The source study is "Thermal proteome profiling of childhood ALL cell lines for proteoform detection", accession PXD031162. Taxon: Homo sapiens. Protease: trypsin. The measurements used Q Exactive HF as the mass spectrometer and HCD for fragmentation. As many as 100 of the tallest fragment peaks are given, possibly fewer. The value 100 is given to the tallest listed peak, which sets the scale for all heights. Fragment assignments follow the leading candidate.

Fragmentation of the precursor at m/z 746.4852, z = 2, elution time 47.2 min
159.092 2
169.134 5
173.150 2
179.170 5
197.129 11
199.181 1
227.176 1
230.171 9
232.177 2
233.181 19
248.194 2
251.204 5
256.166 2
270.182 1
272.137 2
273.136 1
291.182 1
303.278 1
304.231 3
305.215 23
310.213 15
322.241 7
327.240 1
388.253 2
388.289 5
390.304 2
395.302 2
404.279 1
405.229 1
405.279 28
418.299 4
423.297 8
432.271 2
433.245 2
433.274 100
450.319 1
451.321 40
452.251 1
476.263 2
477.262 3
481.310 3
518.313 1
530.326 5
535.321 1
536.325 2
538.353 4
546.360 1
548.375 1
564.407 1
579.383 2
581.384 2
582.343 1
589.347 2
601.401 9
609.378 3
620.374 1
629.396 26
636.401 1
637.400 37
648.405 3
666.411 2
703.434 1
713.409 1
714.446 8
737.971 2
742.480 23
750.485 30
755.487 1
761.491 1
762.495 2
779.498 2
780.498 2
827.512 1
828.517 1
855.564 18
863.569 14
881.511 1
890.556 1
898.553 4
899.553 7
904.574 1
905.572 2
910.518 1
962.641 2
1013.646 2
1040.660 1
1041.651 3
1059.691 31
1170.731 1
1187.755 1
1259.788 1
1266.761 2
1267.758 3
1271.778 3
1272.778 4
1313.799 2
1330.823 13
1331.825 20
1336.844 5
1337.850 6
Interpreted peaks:
m/z 451.321: y1
m/z 637.400: y2
m/z 750.485: y3
m/z 863.569: y4
m/z 962.641: y5
m/z 1059.691: y6
m/z 433.274: b1
m/z 530.326: b2
m/z 629.396: b3
m/z 742.480: b4
m/z 855.564: b5
m/z 1041.651: b6
m/z 620.374: y2-NH3
m/z 405.279: a1
m/z 601.401: a3
m/z 1013.646: a6
m/z 737.971: precursor-NH3++
m/z 169.134: int PV-CO
m/z 197.129: int PV
m/z 199.181: int IL-CO
m/z 227.176: int IL
m/z 310.213: int PVI
m/z 423.297: int PVIL
m/z 609.378: int PVILW
m/z 159.092: W immonium
m/z 305.215: whole tag
Leading candidate: [TMTpro]-QPVILWK[TMTpro]
Confidence in the match: firm, 99%
Alternatives: none
Elemental formula: C60[13C]14H120N12[15N]4O15; Calculated monoisotopic mass: 1490.9470 Da; Intensity explained: 67%; Bonds covered: 6 of 6; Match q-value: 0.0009; Source protein: General transcription factor 3C polypeptide 4 (GTF3C4, Q9UKN8); Position in protein: 358-364; Organism: Homo sapiens; Neutral mass: 1490.956 Da; Residues the ladder does not order: none